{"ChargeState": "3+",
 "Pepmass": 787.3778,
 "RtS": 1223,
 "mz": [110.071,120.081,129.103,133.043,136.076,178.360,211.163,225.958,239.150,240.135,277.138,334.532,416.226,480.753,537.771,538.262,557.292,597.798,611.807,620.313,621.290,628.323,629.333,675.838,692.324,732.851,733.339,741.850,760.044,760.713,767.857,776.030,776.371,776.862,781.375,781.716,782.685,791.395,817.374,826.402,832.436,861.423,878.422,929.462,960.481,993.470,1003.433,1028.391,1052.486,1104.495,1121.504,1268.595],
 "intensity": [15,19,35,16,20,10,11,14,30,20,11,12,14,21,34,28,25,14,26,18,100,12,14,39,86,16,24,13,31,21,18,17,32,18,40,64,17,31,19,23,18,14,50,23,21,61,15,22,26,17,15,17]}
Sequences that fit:
- QKVDQHLQDFQDSVAPM[Oxidation]TEK, probable
Modifications: oxidation on M17 | Elemental formula: C100H158N28O36S | Intensity explained: 78% | Bonds covered: 8 of 19
Assigned peaks: 621.290 = y5, 692.324 = y6, 791.395 = y7, 878.422 = y8, 993.470 = y9, 1121.504 = y10, 1268.595 = y11, 1052.486 = y18^2, 620.313 = b10^2, 741.850 = b12^2, 129.103 = y1-H2O, 557.292 = y5-CH4SO, 929.462 = y9-CH4SO, 1104.495 = y10-NH3, 239.150 = b2-H2O, 240.135 = b2-NH3, 120.081 = b2-H2O^2, 832.436 = b7-NH3, 416.226 = b7-H2O^2, 960.481 = b8-NH3, 480.753 = b8-NH3^2, 537.771 = b9-H2O^2, 538.262 = b9-NH3^2, 611.807 = b10-NH3^2, 675.838 = b11-NH3^2, 732.851 = b12-H2O^2, 733.339 = b12-NH3^2, 776.371 = b13-H2O^2, 776.862 = b13-NH3^2, 826.402 = b14-NH3^2, 861.423 = b15-H2O^2, 781.375 = prec-H2O^3, 781.716 = prec-NH3^3, 110.071 = H immonium

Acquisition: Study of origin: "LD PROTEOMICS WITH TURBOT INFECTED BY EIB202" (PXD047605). Organism(s): Scophthalmus maximus. The sample: material: liver lipid droplets; time: 48 hours post-injection; treatment: PBS injection (control). Proteolysis: trypsin. Mass spectrometer Q Exactive HF, fragmentation HCD.